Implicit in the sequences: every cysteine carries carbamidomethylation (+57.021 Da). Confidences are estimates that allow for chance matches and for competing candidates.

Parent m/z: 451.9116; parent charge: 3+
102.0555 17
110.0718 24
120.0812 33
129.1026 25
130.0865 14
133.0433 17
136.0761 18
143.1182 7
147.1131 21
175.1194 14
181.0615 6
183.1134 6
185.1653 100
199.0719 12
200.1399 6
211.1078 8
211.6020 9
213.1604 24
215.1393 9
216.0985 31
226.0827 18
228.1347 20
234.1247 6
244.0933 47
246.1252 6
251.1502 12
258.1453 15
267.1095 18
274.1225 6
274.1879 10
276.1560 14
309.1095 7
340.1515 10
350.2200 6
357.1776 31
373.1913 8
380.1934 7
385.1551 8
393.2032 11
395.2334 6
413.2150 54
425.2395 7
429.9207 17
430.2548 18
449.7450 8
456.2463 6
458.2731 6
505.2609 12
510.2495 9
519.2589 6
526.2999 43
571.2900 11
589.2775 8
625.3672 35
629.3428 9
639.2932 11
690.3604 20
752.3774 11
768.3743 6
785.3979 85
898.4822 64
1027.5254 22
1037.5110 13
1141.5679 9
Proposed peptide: VLNQ[Deamidated]LCVLHEK
Match confidence: moderate, 75%
Runners-up: VLN[Deamidated]QLCVLHEK (very low, 25%)
Protein: Albumin (ALB, P02768)
Location: 480-490
Precursor neutral mass: 1352.713 Da
Explained peaks (best match):
ion	m/z
imm. E	102.0555
imm. H	110.0718
y1-H2O	129.1026
y1-NH3	130.0865
imm. C(cam)	133.0433
y1	147.1131
a2	185.1653
internal LN-CO	200.1399
b2	213.1604
internal NQ[Deamidated]-CO	216.0985
internal LN	228.1347
internal NQ[Deamidated]	244.0933
internal LC-CO	246.1252
internal LH	251.1502
y2-H2O	258.1453
internal HE	267.1095
internal LC	274.1225
y2	276.1560
internal VLH	350.2200
internal LNQ[Deamidated]	357.1776
internal LCV	373.1913
internal LHE	380.1934
y6(2+)	393.2032
y3	413.2150
y7(2+)	449.7450
b4	456.2463
y8-H2O(2+)	505.2609
internal CVLH	510.2495
y4	526.2999
y9(2+)	571.2900
y5	625.3672
y6-NH3	768.3743
y6	785.3979
y7	898.4822
y8	1027.5254
y9	1141.5679

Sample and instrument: The biological source of the sample is Homo sapiens. Conditions of this sample: material: stimulated saliva; extract: LysC and trypsin digest; method: nano-LC C18 reversed phase, Q Exactive HF, top12 DDA HCD. Which fragmentation method? HCD.